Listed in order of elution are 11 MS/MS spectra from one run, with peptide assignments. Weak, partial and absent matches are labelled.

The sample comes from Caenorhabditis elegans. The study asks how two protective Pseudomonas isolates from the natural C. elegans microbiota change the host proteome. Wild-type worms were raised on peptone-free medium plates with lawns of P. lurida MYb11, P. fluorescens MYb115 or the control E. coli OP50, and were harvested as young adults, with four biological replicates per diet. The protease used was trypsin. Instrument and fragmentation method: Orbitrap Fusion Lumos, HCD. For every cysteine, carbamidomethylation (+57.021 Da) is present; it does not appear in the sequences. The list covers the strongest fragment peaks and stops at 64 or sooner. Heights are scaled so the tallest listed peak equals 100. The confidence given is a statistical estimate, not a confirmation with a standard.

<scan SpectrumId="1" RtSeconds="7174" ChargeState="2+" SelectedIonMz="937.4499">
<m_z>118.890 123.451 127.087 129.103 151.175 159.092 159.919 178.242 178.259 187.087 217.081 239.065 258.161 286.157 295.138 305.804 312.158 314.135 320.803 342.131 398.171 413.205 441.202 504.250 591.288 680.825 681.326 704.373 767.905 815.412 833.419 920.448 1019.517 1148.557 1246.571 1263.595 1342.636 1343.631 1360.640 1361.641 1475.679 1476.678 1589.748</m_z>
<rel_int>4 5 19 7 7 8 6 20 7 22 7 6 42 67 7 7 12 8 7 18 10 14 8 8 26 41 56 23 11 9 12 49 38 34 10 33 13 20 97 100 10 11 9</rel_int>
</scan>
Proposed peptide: VWLDPN[Deamidated]EVSEISGANSR 99%
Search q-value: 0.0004; Source protein: Large ribosomal subunit protein eL19 (rpl-19, O02639); Residues: 22-38; Organism: Caenorhabditis elegans; Order not fixed by the main ion series: V1-W2, G13-R17
Annotated peaks: 504.250 y5, 591.288 y6, 704.373 y7, 833.419 y8, 920.448 y9, 1019.517 y10, 1148.557 y11, 1263.595 y12, 1360.640 y13, 680.825 y13 2+, 1475.679 y14, 286.157 b2, 815.412 y8-H2O, 1246.571 y12-NH3, 1342.636 y13-H2O, 258.161 a2, 342.131 internal PN[Deamidated]E, 441.202 internal LDPN[Deamidated], 159.092 imm(W), 681.326 y13 2+ iso1, 1343.631 y13-H2O iso1, 1361.641 y13 iso1, 1476.678 y14 iso1

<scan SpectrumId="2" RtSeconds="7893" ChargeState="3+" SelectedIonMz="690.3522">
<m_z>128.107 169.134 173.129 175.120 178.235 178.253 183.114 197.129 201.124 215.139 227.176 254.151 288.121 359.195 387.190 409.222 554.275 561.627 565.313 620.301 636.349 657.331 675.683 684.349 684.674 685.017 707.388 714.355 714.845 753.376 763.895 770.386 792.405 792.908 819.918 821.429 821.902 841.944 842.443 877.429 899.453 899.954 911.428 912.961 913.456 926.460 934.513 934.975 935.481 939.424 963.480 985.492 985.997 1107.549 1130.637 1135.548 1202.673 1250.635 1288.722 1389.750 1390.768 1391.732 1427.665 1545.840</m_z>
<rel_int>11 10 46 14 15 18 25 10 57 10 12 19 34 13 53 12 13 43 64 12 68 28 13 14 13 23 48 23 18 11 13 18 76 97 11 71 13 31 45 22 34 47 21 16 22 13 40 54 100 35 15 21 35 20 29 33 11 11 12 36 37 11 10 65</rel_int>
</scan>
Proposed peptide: unassigned

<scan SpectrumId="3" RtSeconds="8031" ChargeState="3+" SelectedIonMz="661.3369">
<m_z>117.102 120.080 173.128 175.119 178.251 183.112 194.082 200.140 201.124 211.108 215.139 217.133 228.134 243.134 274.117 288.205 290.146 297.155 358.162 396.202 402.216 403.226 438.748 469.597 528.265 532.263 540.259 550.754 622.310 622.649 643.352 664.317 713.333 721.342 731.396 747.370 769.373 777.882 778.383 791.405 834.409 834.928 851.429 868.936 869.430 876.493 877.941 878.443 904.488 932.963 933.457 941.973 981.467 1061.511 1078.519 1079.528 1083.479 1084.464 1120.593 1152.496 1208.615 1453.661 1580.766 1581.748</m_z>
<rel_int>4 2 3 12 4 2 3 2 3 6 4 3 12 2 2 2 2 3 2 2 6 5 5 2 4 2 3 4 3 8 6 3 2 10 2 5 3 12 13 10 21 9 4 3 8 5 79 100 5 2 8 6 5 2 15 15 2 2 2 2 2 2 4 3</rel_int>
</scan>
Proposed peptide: no confident match

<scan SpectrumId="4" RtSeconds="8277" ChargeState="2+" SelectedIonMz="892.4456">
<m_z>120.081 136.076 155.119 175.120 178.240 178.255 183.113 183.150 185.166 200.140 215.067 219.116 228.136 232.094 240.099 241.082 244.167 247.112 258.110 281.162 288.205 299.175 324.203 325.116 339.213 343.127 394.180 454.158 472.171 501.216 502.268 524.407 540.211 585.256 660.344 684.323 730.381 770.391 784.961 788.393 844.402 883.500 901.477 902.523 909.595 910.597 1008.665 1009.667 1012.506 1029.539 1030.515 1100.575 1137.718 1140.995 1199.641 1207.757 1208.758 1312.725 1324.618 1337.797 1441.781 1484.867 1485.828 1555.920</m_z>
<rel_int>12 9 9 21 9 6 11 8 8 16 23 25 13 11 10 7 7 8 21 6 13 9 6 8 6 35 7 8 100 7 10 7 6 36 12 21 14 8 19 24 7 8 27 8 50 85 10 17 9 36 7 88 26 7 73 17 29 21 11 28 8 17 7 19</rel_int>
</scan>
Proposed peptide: [Formyl]-GEQEIVAQLQNEEIR 90%
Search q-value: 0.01; Order not fixed by the main ion series: G1-E2, Q10-E13
Annotated peaks: 175.120 y1, 288.205 y2, 788.393 y6, 901.477 y7, 1029.539 y8, 1100.575 y9, 1199.641 y10, 1312.725 y11, 1441.781 y12, 215.067 b2, 343.127 b3, 472.171 b4, 585.256 b5, 684.323 b6, 770.391 y6-H2O, 1012.506 y8-NH3, 325.116 b3-H2O, 454.158 b4-H2O, 240.099 internal EQ-H2O, 258.110 internal EQ, 299.175 internal VAQ

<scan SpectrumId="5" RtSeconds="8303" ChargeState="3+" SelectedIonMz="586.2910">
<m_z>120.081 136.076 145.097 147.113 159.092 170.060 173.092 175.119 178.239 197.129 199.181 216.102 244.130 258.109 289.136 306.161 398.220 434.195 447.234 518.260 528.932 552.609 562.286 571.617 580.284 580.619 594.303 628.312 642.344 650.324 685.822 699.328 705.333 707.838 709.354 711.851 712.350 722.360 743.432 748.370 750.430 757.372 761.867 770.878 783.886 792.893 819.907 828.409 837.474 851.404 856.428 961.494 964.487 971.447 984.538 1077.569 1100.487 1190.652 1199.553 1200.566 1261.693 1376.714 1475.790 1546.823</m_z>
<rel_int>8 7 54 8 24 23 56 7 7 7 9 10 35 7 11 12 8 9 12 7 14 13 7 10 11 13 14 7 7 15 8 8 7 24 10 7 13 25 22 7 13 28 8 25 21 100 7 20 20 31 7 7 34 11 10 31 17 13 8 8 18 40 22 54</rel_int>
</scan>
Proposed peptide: TAAVDALLIEQFNTGR, carrying a calcium ion in place of two protons (+37.947 Da) at an undetermined site 90%
Source protein: Small ribosomal subunit protein eS8 (rps-8, P48156); Residues: 155-170; Organism: Caenorhabditis elegans
Annotated peaks: 175.119 y1, 447.234 y4, 594.303 y5, 722.360 y6, 851.404 y7, 964.487 y8, 1077.569 y9, 1190.652 y10, 1261.693 y11, 707.838 y12 2+, 757.372 y13 2+, 792.893 y14 2+, 528.932 y14 3+, 828.409 y15 2+, 552.609 y15 3+, 173.092 b2, 244.130 b3, 705.333 y6-NH3, 699.328 y12-NH3 2+, 748.370 y13-H2O 2+, 783.886 y14-H2O 2+, 145.097 a2, 580.284 prec-H2O 3+, 580.619 prec-NH3 3+, 258.109 internal EQ, 518.260 internal IEQF, 120.081 imm(F)

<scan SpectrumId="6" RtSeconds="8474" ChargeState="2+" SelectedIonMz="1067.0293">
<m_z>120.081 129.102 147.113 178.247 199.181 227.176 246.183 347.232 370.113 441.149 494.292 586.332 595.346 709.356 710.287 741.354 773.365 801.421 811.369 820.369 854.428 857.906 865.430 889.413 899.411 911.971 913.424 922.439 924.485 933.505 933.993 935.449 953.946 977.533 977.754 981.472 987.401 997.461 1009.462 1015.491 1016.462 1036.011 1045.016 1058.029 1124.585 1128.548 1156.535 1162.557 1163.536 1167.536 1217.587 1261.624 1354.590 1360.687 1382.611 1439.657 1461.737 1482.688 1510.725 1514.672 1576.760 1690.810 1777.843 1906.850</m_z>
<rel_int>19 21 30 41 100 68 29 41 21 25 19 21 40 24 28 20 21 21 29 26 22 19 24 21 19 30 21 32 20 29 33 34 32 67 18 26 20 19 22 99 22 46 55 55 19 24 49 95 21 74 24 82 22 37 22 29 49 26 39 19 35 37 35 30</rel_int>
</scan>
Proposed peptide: not identified

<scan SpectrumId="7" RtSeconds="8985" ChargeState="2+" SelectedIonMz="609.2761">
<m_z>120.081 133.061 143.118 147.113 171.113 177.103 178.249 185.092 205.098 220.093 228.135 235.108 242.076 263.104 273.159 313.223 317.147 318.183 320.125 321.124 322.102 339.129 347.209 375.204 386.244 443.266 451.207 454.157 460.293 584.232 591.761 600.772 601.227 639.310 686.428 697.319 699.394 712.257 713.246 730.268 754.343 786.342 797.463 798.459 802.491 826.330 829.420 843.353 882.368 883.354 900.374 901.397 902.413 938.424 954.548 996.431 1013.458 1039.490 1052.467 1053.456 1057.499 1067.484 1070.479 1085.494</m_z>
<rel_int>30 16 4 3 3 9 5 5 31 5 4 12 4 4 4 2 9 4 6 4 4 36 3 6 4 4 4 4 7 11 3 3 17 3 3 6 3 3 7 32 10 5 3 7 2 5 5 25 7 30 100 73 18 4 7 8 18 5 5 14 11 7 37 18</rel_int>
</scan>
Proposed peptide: FGLGLEFDPSN with a sodium ion in place of a proton (+21.982 Da) (unlocalised) 90%
Source protein: Probable voltage-dependent anion-selective channel (vdac-1, Q21752); Residues: 273-283; Organism: Caenorhabditis elegans
Annotated peaks: 133.061 y1, 220.093 y2, 317.147 y3, 454.157 y4, 601.227 y5, 730.268 y6, 843.353 y7, 900.374 y8, 1013.458 y9, 1070.479 y10, 205.098 b2, 318.183 b3, 375.204 b4, 1085.494 b10, 712.257 y6-H2O, 713.246 y6-NH3, 826.330 y7-NH3, 882.368 y8-H2O, 883.354 y8-NH3, 996.431 y9-NH3, 1052.467 y10-H2O, 1053.456 y10-NH3, 1067.484 b10-H2O, 177.103 a2, 347.209 a4, 1057.499 a10, 143.118 internal GL-CO, 171.113 internal GL, 185.092 internal PS, 228.135 internal GLG, 322.102 internal D[Cation:Na]PS, 120.081 imm(F)

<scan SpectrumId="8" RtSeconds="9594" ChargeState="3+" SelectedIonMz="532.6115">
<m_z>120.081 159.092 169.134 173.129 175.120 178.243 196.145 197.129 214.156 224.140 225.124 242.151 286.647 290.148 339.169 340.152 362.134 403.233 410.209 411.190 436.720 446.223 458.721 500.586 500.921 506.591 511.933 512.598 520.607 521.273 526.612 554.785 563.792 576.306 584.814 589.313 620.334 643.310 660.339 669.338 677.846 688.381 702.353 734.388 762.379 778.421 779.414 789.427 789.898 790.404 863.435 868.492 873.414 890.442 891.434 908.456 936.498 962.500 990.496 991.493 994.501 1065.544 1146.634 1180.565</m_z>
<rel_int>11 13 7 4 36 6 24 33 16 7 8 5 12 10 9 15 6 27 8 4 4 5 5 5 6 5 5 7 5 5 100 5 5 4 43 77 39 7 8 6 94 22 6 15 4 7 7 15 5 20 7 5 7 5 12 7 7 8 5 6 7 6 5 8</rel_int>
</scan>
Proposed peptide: QLDAPLFTVWLDR + a sodium ion in place of a proton (+21.982 Da) (site open) 90%
Source protein: Aspartic protease 1 (asp-1, G5EEI4); Residues: 205-217; Organism: Caenorhabditis elegans
Annotated peaks: 175.120 y1, 290.148 y2, 403.233 y3, 589.313 y4, 688.381 y5, 789.427 y6, 936.498 y7, 1146.634 y9, 677.846 y11 2+, 734.388 y12 2+, 242.151 b2, 660.339 b6, 908.456 b8, 286.647 y4-NH3 2+, 669.338 y11-NH3 2+, 224.140 b2-H2O, 225.124 b2-NH3, 362.134 b3-NH3, 643.310 b6-NH3, 890.442 b8-H2O, 891.434 b8-NH3, 990.496 b9-NH3, 214.156 a2, 526.612 prec-H2O 3+, 120.081 imm(F), 159.092 imm(W), 991.493 b9-NH3 iso1

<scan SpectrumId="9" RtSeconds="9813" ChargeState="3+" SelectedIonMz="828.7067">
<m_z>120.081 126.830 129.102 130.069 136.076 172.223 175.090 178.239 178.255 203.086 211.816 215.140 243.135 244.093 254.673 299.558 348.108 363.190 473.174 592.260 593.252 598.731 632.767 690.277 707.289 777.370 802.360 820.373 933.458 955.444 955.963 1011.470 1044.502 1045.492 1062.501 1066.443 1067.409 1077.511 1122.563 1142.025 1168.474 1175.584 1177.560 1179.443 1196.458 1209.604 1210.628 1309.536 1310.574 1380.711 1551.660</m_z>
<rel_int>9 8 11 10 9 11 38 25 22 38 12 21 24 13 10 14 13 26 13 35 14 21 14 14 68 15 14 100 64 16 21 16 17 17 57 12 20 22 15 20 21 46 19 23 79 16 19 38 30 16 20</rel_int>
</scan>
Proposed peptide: MAENENLENEILEILDNDSEK with a sodium ion in place of a proton (+21.982 Da) (unlocalised) 90%
Source protein: Nucleolar protein 56 (nol-56, Q21276); Residues: 226-246; Organism: Caenorhabditis elegans
Annotated peaks: 363.190 y3, 592.260 y5, 707.289 y6, 820.373 y7, 933.458 y8, 1062.501 y9, 1175.584 y10, 777.370 y13 2+, 203.086 b2, 1196.458 b10, 1309.536 b11, 1551.660 b13, 129.102 y1-H2O, 130.069 y2-NH3 2+, 802.360 y7-H2O, 1011.470 y17-NH3 2+, 175.090 a2, 215.140 internal LE-CO, 243.135 internal LE, 244.093 internal EN

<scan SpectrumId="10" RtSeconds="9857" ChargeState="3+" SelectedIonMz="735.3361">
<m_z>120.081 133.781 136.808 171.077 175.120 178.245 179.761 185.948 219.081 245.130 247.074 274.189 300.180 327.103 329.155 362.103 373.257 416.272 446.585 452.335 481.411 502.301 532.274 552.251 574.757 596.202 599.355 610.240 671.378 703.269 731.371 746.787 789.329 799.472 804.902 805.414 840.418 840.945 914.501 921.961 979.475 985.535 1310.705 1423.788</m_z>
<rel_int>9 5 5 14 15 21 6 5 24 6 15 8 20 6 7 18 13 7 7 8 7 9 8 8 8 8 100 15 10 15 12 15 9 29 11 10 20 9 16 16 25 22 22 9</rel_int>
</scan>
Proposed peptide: DMDYAFLPIDADSIPEVVR + a calcium ion in place of two protons (+37.947 Da) (site open) 90%
Source protein: Vitellogenin-6 (vit-6, P18948); Residues: 807-825; Organism: Caenorhabditis elegans
Annotated peaks: 175.120 y1, 274.189 y2, 373.257 y3, 502.301 y4, 599.355 y5, 300.180 y5 2+, 799.472 y7, 914.501 y8, 985.535 y9, 731.371 y13 2+, 804.902 y14 2+, 840.418 y15 2+, 921.961 y16 2+, 979.475 y17 2+, 247.074 b2, 362.103 b3, 596.202 b5, 219.081 a2, 120.081 imm(F)

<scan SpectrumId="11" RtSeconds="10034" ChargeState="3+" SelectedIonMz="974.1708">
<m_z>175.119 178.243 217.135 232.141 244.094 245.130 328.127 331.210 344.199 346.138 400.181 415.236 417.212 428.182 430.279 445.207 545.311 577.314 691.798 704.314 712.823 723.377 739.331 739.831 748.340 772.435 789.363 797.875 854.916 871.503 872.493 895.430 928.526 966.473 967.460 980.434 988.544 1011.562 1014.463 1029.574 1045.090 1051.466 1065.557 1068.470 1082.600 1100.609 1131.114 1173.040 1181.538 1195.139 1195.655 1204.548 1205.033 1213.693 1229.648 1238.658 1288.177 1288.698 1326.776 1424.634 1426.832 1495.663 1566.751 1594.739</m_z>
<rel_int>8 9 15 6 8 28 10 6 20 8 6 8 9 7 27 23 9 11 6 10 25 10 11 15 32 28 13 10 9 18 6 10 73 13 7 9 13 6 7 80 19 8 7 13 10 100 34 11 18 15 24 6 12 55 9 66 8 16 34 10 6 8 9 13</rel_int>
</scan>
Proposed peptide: unidentified